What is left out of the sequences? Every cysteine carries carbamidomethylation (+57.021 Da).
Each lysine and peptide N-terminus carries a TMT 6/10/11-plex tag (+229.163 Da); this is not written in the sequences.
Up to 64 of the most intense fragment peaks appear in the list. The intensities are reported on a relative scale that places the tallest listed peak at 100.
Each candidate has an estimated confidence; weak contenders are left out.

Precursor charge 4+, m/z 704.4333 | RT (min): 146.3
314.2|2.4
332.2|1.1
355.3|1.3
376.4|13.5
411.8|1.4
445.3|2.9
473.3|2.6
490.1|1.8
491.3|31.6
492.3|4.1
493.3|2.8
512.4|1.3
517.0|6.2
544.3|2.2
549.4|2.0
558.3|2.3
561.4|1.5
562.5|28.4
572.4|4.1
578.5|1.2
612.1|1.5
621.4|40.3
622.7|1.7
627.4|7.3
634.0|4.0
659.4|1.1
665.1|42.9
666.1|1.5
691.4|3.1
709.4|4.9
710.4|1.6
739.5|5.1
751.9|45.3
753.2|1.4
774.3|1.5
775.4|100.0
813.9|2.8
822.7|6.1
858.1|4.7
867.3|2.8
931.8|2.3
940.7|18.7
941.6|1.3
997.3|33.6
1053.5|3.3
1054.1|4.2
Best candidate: LKPLLTPGQAAPSFLIFADK (99%)
Modified residues: only the fixed ones
Elemental formula: C126[13C]12H223N26[15N]3O32
Precursor mass error: +0.5 ppm
Intensity explained: 58%
Bonds covered: 9 of 19
Protein: Narbonolide/10-deoxymethynolide synthase PikA1 (PAPYR_8948, A0ABQ8U9J5)
Measured neutral mass: 2813.704 Da
Assigned peaks: b11++ at 775.4, b15++ at 997.3, y2 at 491.3, y3 at 562.5, b14++ at 940.7, y1 at 376.4, y5 at 822.7, b10++ at 739.5, y4 at 709.4, b13-H2O++ at 858.1, y2 isotope at 492.3, y9++ at 634.0, y4-H2O at 691.4, b13++ at 867.3, b14-H2O++ at 931.8, y4 isotope at 710.4

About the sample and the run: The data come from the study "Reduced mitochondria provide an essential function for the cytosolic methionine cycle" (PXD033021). The sample was prepared from Paratrimastix pyriformis. Conditions of this sample: material: cells; tmt channels: differential centrifugation subcellular fractions (LOPIT). Digested with trypsin. Spectra were acquired by CID fragmentation; the instrument was Orbitrap Fusion. Fragment m/z values are accurate only to about 0.5.